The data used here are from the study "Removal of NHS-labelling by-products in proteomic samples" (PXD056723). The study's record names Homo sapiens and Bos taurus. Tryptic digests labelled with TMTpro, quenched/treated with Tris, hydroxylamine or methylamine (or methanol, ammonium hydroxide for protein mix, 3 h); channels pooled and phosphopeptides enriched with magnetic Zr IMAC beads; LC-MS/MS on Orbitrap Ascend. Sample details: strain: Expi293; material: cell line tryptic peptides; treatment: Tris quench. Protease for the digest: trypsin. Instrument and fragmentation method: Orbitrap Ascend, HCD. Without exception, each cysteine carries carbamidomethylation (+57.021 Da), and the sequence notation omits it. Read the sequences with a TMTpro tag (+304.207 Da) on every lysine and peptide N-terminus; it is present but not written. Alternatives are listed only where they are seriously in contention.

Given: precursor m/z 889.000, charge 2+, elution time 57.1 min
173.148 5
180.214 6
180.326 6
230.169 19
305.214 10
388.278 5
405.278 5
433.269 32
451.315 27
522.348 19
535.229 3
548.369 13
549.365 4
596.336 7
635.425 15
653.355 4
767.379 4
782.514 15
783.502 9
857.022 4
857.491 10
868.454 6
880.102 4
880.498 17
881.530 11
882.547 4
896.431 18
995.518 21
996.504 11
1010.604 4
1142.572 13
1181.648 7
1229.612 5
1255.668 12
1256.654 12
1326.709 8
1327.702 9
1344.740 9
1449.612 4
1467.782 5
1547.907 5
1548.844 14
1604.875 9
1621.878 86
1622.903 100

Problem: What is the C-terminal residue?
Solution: Lysine, K.

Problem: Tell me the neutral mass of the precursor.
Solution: The value is 1775.985 Da, the product of (m/z − 1.00728) and 2.

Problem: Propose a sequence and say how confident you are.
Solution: QYGNEVFLAK, 0.99

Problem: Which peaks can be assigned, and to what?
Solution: 305.214 [intact tag]; 405.278 [a_1]; 433.269 [b_1]; 451.315 [y_1]; 522.348 [y_2]; 596.336 [b_2]; 635.425 [y_3]; 653.355 [b_3]; 782.514 [y_4]; 880.498 [precursor-NH3++]; 896.431 [b_5]; 995.518 [b_6]; 1010.604 [y_6]; 1142.572 [b_7]; 1255.668 [b_8]; 1326.709 [b_9]; 1327.702 [y_9-NH3]; 1344.740 [y_9]

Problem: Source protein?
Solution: T-complex protein 1 subunit theta (CCT8, P50990, Homo sapiens), residues 172 to 181 (not unique: other genes encoding it, 2).